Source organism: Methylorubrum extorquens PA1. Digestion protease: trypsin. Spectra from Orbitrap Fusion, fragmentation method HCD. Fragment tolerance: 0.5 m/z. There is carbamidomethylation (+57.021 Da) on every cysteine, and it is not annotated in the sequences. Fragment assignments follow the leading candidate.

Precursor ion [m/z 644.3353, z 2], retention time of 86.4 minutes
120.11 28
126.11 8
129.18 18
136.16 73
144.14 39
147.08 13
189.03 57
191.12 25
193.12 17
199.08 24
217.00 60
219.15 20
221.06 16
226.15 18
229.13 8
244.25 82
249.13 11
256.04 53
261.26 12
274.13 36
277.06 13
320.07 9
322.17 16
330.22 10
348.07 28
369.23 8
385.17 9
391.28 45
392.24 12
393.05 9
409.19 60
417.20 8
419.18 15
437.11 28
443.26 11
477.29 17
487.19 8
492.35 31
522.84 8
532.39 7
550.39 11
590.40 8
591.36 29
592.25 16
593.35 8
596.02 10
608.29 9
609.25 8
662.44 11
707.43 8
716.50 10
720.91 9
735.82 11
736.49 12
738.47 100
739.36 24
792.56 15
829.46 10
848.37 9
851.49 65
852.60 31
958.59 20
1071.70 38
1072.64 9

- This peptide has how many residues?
  Its length is 11 residues.

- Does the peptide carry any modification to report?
  No modification to report.

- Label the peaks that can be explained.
  y1 +K = 147.08 | y2 +P = 244.25 | y3 +F = 391.28 | y4 +T = 492.35 | y5 +V = 591.36 | y6 +F = 738.47 | y7 +L = 851.49 | y9 +GY = 1071.70 | b2 +DT = 217.00 | b3 +G = 274.13 | b4 +Y = 437.11 | b5 +L = 550.39 | y1-H2O = 129.18 | y2-H2O = 226.15 | y7-H2O++ = 417.20 | b2-H2O = 199.08 | b3-H2O = 256.04 | b4-H2O = 419.18 | b5-H2O = 532.39 | a2 = 189.03 | a4 = 409.19 | F immonium = 120.11 | Y immonium = 136.16 | y3 13C = 392.24 | y6 13C = 739.36 | y7 13C = 852.60 | y9 13C = 1072.64

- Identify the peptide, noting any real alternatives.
  DTGYLFVTFPK (99%)

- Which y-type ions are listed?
  y1, y2, y3, y4, y5, y6, y7 and y9.

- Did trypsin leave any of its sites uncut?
  It has none.